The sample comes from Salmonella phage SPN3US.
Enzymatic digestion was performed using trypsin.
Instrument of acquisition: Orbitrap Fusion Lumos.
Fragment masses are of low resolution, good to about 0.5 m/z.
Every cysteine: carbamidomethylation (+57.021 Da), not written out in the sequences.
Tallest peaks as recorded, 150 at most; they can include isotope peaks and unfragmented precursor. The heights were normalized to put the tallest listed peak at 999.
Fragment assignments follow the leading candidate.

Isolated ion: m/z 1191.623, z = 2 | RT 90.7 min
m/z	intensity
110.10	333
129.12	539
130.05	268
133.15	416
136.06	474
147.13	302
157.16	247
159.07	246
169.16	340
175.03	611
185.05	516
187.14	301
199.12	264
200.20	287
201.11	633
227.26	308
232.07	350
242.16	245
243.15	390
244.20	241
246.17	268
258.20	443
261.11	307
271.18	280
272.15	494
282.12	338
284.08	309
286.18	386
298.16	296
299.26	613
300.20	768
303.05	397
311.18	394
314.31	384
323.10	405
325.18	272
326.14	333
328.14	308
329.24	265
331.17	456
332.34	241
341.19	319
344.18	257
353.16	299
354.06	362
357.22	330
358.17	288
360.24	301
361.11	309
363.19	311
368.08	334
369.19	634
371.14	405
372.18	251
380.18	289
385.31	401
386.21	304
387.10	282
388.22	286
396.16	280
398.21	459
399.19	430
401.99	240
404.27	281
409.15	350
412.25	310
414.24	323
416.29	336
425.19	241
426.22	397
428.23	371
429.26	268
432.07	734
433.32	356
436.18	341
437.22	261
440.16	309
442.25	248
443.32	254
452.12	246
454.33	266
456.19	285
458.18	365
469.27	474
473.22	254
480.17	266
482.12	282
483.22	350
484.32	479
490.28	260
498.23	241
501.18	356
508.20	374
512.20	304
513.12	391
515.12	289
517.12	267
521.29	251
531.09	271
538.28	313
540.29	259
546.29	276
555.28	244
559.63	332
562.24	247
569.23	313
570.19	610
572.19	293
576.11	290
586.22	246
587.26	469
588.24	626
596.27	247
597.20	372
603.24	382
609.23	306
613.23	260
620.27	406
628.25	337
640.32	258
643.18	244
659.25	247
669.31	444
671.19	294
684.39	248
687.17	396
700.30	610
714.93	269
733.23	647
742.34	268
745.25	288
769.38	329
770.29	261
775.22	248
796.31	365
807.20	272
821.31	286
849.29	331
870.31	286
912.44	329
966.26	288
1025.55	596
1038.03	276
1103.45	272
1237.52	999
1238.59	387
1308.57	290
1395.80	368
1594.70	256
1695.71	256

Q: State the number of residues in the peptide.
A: 24 residues in total.

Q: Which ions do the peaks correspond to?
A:
mz,ion
175.03,y1
246.17,y2
458.18,y4
572.19,y5
700.30,y6
912.44,y8
1025.55,y9
1237.52,y11
1308.57,y12
1395.80,y13
1594.70,y16
201.11,b2
272.15,b3
432.07,b4
531.09,b5
588.24,b6
687.17,b7
341.19,y3-H2O
555.28,y5-NH3
513.12,b5-H2O
570.19,b6-H2O
659.25,a7
1238.59,y11 isotope

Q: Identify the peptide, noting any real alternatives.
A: EAACVGVTAGASAPDILVQNVIAR (99%)